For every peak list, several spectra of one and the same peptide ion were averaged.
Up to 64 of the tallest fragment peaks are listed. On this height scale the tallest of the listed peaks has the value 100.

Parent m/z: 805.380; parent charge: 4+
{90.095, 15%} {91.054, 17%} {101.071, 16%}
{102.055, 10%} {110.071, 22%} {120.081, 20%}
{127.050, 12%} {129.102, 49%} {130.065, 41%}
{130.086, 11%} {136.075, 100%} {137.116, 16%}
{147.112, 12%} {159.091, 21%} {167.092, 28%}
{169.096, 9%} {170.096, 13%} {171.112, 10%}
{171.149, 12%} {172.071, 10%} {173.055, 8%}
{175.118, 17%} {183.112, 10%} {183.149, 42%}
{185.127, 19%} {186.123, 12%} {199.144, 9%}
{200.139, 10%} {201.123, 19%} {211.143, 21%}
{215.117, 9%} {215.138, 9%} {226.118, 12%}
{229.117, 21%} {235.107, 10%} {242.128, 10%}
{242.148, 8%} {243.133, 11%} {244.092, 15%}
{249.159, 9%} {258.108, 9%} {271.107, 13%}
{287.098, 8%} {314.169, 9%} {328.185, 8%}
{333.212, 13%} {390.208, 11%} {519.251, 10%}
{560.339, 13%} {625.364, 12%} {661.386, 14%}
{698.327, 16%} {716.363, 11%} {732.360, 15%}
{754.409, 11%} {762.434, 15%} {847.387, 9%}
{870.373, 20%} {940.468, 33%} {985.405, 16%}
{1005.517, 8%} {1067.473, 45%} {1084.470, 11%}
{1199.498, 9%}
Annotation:
m/z 147.112: y1
m/z 333.212: y3
m/z 560.339: y6
m/z 661.386: y7
m/z 762.434: y8
m/z 1005.517: y10
m/z 172.071: b2
m/z 287.098: b3
m/z 129.102: y1-H2O
m/z 130.086: y1-NH3
m/z 102.055: imm(E)
m/z 136.075: imm(Y)
Proposed peptides:
- GNDTDTYALKDTN[Deamidated]GNLYAADVNETTGAVSVK | 0.70
- GNDTDTYALKDTNGN[Deamidated]LYAADVNETTGAVSVK | 0.15
Too few site-determining ions to place the modification firmly.
Taxon: Escherichia coli

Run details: The sample material stems from Escherichia coli. The experiment used HCD for fragmentation.